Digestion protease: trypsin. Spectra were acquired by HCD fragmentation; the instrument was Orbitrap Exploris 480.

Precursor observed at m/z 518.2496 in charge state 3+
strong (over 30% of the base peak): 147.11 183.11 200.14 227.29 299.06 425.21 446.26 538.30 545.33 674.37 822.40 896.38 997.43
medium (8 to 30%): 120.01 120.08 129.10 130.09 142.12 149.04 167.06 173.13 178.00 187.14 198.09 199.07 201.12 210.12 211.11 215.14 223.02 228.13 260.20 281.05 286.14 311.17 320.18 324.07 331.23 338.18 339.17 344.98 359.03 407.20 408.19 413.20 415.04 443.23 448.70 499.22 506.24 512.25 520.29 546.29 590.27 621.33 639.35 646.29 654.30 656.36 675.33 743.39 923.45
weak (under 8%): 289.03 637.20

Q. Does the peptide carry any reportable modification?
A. Yes. Modification entry: cysteinylation on C7.

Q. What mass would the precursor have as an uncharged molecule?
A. The expression (m/z − 1.00728) × 3 evaluates to 1551.727 Da.

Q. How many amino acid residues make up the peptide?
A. Length: 13 residues.

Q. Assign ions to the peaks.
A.
147.11	y1
260.20	y2
331.23	y3
446.26	y4
545.33	y5
674.37	y6
896.38	y7
448.70	y7++
997.43	y8
499.22	y8++
228.13	b2
443.23	b4
129.10	y1-H2O
130.09	y1-NH3
656.36	y6-H2O
590.27	y10-H2O++
654.30	y11-H2O++
210.12	b2-H2O
211.11	b2-NH3
338.18	b3-H2O
339.17	b3-NH3
425.21	b4-H2O
538.30	b5-H2O
639.35	b6-H2O
200.14	a2
512.25	prec-H2O+++
173.13	internal SL-CO
183.11	internal SL-H2O
187.14	internal LT-CO
201.12	internal SL
215.14	internal LT
286.14	internal VDA
324.07	internal TC(cys)

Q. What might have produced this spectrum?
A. QVQSLTC(cys)EVDALK
ID confidence: very likely

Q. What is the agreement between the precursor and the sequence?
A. The calculated value is m/z 518.2497, and the resulting error is -0.2 ppm.

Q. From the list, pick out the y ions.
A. y1, y2, y3, y4, y5, y6, y7 and y8.

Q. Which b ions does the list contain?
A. b2 and b4.